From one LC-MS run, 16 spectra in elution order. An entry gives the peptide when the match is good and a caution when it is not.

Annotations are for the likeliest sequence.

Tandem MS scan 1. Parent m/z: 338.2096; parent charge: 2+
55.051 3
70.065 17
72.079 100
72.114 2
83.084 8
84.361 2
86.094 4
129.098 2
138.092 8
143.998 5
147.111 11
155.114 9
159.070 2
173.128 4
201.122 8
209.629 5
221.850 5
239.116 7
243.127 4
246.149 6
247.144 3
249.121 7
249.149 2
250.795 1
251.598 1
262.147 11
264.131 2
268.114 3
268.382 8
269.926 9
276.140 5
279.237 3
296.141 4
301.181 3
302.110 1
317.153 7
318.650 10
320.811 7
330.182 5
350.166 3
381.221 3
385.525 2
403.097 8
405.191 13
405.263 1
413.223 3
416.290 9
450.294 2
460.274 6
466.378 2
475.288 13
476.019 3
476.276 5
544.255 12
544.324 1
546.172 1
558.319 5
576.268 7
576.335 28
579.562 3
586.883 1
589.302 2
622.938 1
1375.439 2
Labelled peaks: none made
Shortlist: unknown

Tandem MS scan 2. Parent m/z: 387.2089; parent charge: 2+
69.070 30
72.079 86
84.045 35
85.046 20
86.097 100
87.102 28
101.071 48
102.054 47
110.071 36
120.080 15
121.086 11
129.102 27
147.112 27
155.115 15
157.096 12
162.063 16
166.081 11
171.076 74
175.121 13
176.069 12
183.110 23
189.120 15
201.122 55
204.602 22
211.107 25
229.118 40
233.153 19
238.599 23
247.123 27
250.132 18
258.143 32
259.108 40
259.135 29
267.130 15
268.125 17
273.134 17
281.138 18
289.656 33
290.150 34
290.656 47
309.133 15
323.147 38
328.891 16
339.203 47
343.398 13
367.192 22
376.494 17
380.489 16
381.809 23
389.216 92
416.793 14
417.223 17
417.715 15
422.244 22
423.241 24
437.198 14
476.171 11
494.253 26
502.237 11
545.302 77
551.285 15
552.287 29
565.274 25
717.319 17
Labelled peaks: 175.121 [y1] | 290.150 [y2] | 389.216 [y3] | 545.302 [y5] | 229.118 [b2] | 211.107 [b2-H2O] | 268.125 [b3-H2O] | 367.192 [b4-H2O] | 102.054 [a1] | 201.122 [a2] | 258.143 [a3] | 72.079 [imm. V] | 84.045 [imm. E-H2O]
Shortlist:
1. EVGVVDR (0.40)
2. something else (0.60)

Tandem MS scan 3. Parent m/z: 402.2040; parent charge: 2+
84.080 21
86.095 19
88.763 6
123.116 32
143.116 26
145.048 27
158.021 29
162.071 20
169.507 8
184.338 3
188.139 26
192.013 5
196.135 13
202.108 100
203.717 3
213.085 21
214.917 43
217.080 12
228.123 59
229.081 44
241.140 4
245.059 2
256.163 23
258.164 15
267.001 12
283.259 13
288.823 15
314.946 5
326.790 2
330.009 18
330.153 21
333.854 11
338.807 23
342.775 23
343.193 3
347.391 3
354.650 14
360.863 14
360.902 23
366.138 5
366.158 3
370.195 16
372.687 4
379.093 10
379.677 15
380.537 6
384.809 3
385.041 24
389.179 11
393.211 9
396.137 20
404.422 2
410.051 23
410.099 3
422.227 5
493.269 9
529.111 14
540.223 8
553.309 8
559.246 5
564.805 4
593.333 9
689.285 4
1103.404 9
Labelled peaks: none made
Shortlist: not identified

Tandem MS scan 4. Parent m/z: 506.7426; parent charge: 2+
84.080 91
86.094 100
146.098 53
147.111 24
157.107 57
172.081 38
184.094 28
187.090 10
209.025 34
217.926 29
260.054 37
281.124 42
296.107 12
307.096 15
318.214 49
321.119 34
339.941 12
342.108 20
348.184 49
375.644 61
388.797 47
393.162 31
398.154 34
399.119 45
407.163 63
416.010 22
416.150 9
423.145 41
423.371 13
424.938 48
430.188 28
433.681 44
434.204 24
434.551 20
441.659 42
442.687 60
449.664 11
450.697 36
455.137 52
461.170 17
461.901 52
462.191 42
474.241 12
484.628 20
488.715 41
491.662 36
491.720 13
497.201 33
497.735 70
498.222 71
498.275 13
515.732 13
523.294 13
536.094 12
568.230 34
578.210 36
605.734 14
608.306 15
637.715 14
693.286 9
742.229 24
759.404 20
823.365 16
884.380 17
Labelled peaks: none made
Shortlist: unidentified

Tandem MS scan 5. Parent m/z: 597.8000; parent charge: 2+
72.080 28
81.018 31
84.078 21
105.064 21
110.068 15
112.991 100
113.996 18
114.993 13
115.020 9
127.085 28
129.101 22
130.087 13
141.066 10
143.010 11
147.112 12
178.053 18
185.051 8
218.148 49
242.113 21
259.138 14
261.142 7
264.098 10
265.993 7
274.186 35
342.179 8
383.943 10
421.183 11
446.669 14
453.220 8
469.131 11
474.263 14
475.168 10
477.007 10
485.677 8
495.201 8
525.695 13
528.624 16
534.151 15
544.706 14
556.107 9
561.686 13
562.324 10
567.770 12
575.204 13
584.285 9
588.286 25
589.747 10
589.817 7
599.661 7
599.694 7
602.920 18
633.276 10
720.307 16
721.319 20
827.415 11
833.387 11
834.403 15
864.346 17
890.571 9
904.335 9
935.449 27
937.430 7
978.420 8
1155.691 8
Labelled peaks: 147.112 [y1] | 218.148 [y2] | 864.346 [b7] | 129.101 [y1-H2O] | 130.087 [y1-NH3]
Shortlist:
1. RNFDSEDIAK (0.45)
2. something else (0.55)

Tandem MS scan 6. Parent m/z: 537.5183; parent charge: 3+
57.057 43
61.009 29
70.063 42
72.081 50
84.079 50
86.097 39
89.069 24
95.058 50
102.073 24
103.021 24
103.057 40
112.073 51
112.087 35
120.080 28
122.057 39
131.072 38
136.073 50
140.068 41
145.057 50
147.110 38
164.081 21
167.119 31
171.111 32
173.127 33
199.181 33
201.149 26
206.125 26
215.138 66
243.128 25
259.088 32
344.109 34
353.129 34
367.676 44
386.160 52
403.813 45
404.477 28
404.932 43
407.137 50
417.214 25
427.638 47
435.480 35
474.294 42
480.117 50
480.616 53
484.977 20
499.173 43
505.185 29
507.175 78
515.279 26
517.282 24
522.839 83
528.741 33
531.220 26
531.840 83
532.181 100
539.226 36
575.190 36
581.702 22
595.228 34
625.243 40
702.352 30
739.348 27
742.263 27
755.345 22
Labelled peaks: none made
Shortlist: unknown

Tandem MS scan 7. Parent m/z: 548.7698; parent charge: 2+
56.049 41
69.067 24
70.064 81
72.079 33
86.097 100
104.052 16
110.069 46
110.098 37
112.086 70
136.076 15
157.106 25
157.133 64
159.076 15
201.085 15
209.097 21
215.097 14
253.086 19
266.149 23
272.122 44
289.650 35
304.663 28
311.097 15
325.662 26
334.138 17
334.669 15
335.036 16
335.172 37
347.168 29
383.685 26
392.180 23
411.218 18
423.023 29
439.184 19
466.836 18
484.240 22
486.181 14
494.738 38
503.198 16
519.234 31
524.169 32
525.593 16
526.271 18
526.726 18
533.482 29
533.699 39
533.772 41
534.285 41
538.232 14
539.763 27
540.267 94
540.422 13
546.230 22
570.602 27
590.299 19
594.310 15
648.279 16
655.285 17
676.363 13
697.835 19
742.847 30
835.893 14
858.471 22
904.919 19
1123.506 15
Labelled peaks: none made
Shortlist: no peptide assigned

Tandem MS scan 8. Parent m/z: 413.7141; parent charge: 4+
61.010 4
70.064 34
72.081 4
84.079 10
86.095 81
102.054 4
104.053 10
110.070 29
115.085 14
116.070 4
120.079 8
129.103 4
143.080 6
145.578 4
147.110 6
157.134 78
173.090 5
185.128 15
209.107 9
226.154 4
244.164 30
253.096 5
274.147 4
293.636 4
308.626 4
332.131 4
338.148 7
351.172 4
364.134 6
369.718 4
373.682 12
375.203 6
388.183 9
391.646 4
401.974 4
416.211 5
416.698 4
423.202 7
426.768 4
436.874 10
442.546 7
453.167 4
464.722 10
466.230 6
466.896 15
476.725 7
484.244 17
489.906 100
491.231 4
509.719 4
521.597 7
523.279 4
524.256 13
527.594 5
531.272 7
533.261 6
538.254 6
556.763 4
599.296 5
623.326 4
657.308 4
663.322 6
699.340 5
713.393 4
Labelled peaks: 244.164 [y2] | 375.203 [y3] | 623.326 [y5] | 416.211 [y7²⁺] | 663.322 [y11²⁺] | 442.546 [y11³⁺] | 466.230 [y12³⁺] | 489.906 [y13³⁺] | 527.594 [y14³⁺] | 185.128 [b2] | 129.103 [y1-H2O] | 226.154 [y2-H2O] | 157.134 [a2] | 115.085 [internal AA-CO] | 143.080 [internal AA] | 173.090 [internal AT] | 70.064 [imm. P] | 86.095 [imm. L/I] | 102.054 [imm. E] | 104.053 [imm. M] | 110.070 [imm. H] | 120.079 [imm. F]
Shortlist:
1. AIAAEHDLHATFMPK (0.80)
2. something else (0.20)

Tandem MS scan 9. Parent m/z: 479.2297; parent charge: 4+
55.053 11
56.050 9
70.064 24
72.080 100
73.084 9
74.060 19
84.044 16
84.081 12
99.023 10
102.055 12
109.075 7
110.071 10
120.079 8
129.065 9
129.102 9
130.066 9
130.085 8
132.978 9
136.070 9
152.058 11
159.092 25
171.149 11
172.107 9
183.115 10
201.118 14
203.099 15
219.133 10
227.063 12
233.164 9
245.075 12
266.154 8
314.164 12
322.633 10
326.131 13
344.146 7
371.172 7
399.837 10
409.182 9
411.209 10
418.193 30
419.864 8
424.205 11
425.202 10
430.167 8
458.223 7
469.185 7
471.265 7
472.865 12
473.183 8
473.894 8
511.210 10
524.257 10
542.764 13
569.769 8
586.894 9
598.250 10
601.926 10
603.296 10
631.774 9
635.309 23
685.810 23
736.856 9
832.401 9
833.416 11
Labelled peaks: none made
Shortlist: no peptide assigned

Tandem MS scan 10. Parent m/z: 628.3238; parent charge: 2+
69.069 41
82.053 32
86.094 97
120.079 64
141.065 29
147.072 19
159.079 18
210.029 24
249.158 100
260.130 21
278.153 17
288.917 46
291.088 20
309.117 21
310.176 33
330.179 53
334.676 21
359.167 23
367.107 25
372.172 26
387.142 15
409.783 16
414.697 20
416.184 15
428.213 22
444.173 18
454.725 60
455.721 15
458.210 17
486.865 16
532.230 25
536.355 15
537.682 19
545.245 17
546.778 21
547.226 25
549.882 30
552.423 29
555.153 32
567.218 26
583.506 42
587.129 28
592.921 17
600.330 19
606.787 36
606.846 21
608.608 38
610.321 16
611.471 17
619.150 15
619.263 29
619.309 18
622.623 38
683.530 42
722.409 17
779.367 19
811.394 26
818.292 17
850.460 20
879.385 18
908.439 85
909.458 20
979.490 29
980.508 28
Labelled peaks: none made
Shortlist: not identified

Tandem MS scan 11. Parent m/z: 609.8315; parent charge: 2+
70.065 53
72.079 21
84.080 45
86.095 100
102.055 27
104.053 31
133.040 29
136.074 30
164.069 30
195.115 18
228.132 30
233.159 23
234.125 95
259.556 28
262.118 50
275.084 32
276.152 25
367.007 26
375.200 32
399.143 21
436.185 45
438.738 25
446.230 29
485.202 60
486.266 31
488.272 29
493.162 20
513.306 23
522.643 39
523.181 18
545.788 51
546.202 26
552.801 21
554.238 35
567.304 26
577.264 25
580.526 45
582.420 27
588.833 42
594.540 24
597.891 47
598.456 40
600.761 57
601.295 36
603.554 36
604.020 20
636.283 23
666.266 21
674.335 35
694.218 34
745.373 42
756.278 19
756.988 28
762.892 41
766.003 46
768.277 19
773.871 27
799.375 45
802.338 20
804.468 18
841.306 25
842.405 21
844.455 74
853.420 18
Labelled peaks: 674.335 [y5] | 745.373 [y6] | 844.455 [y7] | 552.801 [y9²⁺] | 262.118 [b2] | 375.200 [b3] | 234.125 [a2] | 72.079 [imm. V] | 86.095 [imm. L/I] | 102.055 [imm. E]
Shortlist:
1. NFIVAQEIER (0.65)
2. something else (0.35)

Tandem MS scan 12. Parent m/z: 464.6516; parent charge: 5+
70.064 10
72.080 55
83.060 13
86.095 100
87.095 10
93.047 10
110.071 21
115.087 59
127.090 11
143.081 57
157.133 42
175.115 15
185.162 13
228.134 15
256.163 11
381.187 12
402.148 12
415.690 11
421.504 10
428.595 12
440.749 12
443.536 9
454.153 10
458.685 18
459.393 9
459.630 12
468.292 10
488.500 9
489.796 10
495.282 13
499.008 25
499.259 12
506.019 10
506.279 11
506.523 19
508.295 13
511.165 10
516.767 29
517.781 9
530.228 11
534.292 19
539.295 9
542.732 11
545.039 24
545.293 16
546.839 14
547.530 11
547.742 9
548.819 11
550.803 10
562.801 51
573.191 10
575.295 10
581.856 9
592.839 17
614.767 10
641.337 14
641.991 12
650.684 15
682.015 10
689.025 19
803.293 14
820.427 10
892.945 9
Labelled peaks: none made
Shortlist: unidentified

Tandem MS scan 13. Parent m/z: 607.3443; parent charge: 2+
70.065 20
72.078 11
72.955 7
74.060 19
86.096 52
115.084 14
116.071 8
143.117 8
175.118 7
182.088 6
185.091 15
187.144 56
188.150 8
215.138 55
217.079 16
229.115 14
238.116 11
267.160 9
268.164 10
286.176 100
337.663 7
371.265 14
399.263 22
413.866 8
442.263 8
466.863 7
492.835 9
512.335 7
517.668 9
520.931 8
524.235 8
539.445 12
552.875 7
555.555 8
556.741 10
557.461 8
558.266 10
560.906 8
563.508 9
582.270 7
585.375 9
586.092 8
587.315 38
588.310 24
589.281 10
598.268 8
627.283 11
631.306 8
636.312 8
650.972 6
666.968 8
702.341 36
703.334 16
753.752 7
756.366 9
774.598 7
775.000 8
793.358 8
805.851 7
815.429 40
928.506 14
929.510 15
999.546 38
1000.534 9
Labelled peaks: none made
Shortlist: unknown

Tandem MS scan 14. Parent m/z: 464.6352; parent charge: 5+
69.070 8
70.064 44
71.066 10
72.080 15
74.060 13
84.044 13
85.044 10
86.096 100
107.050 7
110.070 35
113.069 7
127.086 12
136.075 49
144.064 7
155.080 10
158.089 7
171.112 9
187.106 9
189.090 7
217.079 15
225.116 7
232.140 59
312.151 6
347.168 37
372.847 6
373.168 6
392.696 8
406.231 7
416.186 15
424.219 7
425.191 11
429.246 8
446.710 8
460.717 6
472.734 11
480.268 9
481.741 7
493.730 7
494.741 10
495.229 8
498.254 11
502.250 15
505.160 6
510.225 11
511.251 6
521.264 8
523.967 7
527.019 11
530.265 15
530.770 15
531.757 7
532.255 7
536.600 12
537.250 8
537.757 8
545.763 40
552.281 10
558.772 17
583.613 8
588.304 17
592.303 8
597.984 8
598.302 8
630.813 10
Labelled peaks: none made
Shortlist: unidentified

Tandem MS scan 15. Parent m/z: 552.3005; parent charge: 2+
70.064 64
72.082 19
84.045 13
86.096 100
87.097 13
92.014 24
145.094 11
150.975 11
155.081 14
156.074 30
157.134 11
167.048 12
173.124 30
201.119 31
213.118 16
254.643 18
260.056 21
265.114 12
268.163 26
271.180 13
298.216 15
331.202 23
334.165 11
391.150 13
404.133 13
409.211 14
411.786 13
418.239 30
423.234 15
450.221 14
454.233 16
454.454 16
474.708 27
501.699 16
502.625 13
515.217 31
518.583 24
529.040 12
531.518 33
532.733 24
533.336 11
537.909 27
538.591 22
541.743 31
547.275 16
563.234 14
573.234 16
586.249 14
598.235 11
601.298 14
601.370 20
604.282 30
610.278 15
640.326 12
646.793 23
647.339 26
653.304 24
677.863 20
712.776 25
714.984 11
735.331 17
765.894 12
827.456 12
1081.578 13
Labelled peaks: none made
Shortlist: none found

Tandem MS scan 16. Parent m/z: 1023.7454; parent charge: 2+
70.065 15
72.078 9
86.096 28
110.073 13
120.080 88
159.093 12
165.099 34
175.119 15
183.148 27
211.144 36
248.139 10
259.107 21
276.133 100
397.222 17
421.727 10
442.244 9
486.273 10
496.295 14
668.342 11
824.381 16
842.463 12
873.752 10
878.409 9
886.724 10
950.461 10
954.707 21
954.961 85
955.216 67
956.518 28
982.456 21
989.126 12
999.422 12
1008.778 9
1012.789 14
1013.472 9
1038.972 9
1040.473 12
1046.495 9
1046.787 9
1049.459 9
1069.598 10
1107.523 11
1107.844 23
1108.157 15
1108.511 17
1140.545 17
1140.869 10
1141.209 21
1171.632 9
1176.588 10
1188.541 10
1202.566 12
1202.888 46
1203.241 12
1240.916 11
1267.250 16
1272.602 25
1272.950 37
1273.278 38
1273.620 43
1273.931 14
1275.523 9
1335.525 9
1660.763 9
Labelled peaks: none made
Shortlist: no reliable match

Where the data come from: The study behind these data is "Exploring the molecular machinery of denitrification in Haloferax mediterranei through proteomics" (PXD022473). The sample originates from Haloferax mediterranei ATCC 33500. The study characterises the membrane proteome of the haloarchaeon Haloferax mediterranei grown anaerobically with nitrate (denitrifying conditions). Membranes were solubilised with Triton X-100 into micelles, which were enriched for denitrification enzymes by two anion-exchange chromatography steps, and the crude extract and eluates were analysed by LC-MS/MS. Experimental condition: strain: R-4 (ATCC 33500); material: membrane fraction (detergent micelles); genotype: wild type; treatment: anaerobic with 50 mM nitrate (denitrifying); time: 6 days anaerobic incubation; medium: 20% salt water with 0.5% yeast extract; extract: Triton X-100 solubilised membrane proteins; method: reversed-phase peptide LC, positive ESI QTOF, Auto MS/MS. Protein cleavage by trypsin. Note that fragmentation was by CID.